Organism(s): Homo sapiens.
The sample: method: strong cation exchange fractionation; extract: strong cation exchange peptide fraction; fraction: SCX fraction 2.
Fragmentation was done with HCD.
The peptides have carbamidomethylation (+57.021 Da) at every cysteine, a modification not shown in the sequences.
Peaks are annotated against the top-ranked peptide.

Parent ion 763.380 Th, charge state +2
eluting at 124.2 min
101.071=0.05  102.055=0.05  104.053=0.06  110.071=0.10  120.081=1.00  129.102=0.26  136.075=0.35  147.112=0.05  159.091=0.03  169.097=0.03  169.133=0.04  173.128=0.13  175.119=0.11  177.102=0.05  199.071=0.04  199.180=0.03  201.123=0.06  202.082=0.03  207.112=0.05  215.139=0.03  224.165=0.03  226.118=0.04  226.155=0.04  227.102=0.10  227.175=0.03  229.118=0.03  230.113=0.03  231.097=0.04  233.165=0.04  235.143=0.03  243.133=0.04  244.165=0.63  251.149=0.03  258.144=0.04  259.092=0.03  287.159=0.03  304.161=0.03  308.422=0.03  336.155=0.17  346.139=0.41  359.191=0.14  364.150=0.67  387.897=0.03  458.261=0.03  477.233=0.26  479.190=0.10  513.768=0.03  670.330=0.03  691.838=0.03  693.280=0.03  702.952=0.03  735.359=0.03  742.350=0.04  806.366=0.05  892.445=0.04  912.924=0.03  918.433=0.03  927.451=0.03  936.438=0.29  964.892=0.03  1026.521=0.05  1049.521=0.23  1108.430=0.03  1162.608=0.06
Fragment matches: 147.112 = y1, 244.165 = y2, 359.191 = y3, 458.261 = y4, 735.359 = y6, 936.438 = y8, 1049.521 = y9, 1162.608 = y10, 364.150 = b3, 477.233 = b4, 129.102 = y1-H2O, 226.155 = y2-H2O, 918.433 = y8-H2O, 199.071 = b2-H2O, 346.139 = b3-H2O, 102.055 = a1, 336.155 = a3, 199.180 = int. LI-CO, 202.082 = int. NS, 227.175 = int. LI, 479.190 = int. NSNY, 120.081 = imm(F), 136.075 = imm(Y)
Best candidate: (+42.01)-SSFLINSNYVDPK
Probability: 0.99
Also possible: none
Modifications: acetylation on the N-terminus
Formula: C69H104N16O23
Calculated mass: 1524.7460 Da
Share of listed intensity explained: 73%
Bonds covered: 8 of 12
Source protein: Homeobox protein Hox-B4 (HOXB4, P17483)
Position in protein: 4-16
Taxon: Homo sapiens
Residues whose order the peaks leave open: S1-F3, N6-S7, N8-Y9